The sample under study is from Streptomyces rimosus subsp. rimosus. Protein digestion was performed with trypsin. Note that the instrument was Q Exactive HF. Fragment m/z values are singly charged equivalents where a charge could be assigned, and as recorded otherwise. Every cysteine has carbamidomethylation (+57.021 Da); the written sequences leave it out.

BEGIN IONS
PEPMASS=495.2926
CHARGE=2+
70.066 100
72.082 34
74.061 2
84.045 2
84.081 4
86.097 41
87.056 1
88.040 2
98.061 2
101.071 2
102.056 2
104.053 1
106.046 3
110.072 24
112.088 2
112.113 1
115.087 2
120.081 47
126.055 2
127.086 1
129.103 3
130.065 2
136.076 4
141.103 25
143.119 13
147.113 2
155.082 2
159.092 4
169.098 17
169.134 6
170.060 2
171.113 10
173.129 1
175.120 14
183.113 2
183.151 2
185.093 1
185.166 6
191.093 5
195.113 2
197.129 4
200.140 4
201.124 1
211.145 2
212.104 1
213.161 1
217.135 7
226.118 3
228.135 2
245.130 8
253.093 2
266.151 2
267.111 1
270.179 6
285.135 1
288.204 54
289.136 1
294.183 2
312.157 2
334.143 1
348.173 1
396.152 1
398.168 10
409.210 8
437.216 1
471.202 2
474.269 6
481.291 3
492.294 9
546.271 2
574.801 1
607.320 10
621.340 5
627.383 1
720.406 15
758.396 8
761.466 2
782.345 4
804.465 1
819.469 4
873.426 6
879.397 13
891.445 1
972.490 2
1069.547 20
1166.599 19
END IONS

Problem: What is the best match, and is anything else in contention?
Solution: GLVIDAFVR (98%)

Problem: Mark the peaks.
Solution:
m/z 120.08: imm. F
m/z 86.10: imm. L/I
m/z 72.08: imm. V
m/z 720.41: y6
m/z 175.12: y1
m/z 143.12: a2
m/z 171.11: b2
m/z 607.32: y5
m/z 492.29: y4
m/z 270.18: b3
m/z 819.47: y7
m/z 88.04: imm. D
m/z 112.09: imm. R-NH3
m/z 334.14: internal DAF

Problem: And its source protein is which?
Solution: Gas vesicle protein A (gvpA2, A0ABY3Z9R5), residues 30 to 38.

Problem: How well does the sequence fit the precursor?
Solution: Calc. m/z 495.2926, error +0.1 ppm.

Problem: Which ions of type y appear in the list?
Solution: y1, y4, y5, y6 and y7.